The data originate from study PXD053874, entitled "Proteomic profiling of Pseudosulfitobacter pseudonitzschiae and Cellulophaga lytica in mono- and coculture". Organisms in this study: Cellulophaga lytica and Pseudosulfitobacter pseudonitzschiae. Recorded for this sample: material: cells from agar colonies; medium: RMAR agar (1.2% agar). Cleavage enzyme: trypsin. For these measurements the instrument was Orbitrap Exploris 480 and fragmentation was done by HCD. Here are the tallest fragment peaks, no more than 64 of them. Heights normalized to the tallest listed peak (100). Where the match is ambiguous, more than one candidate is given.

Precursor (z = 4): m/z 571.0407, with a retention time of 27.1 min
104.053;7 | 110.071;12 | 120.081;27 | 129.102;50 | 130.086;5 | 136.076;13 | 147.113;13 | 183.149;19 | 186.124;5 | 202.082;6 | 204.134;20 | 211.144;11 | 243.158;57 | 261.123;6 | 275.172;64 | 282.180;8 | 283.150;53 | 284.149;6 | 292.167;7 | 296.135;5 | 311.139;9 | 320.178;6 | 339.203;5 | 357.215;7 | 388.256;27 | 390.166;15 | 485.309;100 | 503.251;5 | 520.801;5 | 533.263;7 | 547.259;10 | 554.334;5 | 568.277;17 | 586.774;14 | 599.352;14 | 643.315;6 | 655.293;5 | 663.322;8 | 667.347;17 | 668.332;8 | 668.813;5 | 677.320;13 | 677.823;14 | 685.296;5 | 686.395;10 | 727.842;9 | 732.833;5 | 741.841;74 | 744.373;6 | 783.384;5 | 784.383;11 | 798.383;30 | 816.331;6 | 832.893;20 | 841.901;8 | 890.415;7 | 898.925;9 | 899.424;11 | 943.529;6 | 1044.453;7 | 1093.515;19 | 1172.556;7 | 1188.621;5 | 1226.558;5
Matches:
1) FYKEVMTGHPYELSNPIAGK (prob. 99%)
Elemental formula: C105H157N25O30S | Theoretical neutral mass: 2280.1249 Da | Matched intensity: 80% | Cleavages seen: 13 of 19 | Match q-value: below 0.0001 | From protein: Peptidoglycan glycosyltransferase (Celly_1413, F0RHX6) | Protein's organism: Cellulophaga lytica
Ion assignments: y5 (485.309); b12^2+ (741.841); y3 (275.172); y5^2+ (243.158); y1-H2O (129.102); b6 (798.383); y4 (388.256); imm. F (120.081); b14-H2O^2+ (832.893); y2 (204.134); internal PI-CO (183.149); b9 (1093.515); b4 (568.277); b5 (667.347); internal PYE (390.166); y6 (599.352); b11^2+ isotope (677.823); imm. Y (136.076); y1 (147.113); b11^2+ (677.320); imm. H (110.071); b15^2+ isotope (899.424); internal PI (211.144); b9^2+ (547.259); b15^2+ (898.925); b2 (311.139); b14^2+ (841.901); internal PIA (282.180); internal KEV (357.215); b15-NH3^2+ (890.415); internal YK (292.167); imm. M (104.053); b10-H2O (1172.556); internal SN (202.082); internal PY (261.123); b12-H2O^2+ (732.833); y1-NH3 (130.086); internal TGH (296.135); y2-H2O (186.124); internal PIAG (339.203); y11 (1188.621); internal PYEL (503.251)